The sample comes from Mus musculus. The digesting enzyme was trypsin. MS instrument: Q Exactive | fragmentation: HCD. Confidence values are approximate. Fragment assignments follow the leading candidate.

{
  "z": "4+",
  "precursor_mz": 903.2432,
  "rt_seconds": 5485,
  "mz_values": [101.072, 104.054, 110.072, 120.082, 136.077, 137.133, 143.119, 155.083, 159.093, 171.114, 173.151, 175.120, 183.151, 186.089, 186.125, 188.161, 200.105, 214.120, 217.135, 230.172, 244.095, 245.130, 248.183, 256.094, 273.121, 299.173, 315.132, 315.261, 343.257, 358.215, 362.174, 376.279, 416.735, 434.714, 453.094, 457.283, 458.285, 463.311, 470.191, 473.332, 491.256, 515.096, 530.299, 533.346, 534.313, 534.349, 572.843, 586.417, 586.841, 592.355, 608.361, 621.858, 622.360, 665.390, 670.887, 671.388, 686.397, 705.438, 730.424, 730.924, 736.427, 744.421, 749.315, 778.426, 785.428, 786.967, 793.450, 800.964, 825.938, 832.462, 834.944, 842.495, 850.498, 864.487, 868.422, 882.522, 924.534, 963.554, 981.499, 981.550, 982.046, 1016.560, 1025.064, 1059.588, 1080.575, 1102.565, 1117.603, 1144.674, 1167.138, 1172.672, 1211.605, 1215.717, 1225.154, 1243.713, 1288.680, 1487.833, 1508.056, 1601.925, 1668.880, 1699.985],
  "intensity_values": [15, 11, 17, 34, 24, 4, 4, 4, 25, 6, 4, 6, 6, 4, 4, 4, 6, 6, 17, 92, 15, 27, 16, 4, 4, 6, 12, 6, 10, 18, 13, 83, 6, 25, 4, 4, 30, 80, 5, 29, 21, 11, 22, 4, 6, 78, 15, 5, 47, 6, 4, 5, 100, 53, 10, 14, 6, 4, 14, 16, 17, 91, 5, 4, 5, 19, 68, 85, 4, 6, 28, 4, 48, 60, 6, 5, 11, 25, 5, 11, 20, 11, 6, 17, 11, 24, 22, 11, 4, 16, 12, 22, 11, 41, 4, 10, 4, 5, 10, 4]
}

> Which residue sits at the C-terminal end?
Lysine, symbol K.

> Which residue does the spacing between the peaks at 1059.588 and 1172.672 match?
It works out to 113.084, which fits leucine or isoleucine (L/I) (residue mass 113.084).

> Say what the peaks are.
Q immonium: 101.072
M immonium: 104.054
F immonium: 120.082
internal LG-CO: 143.119
internal LG: 171.114
internal AN: 186.089
internal NV-CO: 186.125
internal QA: 200.105
internal NV: 214.120
internal PF-CO: 217.135
whole tag: 230.172
internal DQ: 244.095
internal PF: 245.130
internal SAN: 273.121
internal QAV: 299.173
internal DQA: 315.132
internal PFI: 358.215
internal VFD: 362.174
y1: 376.279
b5²⁺: 416.735
internal PFIV: 457.283
y2: 463.311
b8²⁺: 530.299
y3: 534.349
b9²⁺: 586.841
b10²⁺: 622.360
y4: 665.390
b11²⁺: 670.887
b11²⁺ 13C: 671.388
b4-NH3: 686.397
y5: 736.427
b12²⁺: 744.421
y6: 793.450
b13²⁺: 800.964
b5: 832.462
b14²⁺: 850.498
y7: 864.487
y8: 963.554
b16²⁺: 981.550
b16²⁺ 13C: 982.046
b17²⁺: 1025.064
b8: 1059.588
b19²⁺: 1117.603
a9: 1144.674
b20²⁺: 1167.138
b9: 1172.672
a10: 1215.717
b10: 1243.713
b22²⁺: 1288.680
b12: 1487.833
b14: 1699.985

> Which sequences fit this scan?
[TMT6plex]-RVSMELGGLAPFIVFDSANVDQAVAGAMASK[TMT6plex]
Confidence: probable, 90%

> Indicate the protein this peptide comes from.
Succinate-semialdehyde dehydrogenase, mitochondrial (Aldh5a1, Q8BWF0), residues 290 to 320.

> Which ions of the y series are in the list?
y1, y2, y3, y4, y5, y6, y7 and y8.

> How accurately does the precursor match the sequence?
The m/z should be 903.2348 in theory, so the error is +9.3 ppm.

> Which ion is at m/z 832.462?
Ion: b5. m/z: 832.462. Corresponds to the first 5 residues (RVSME), charge 1+.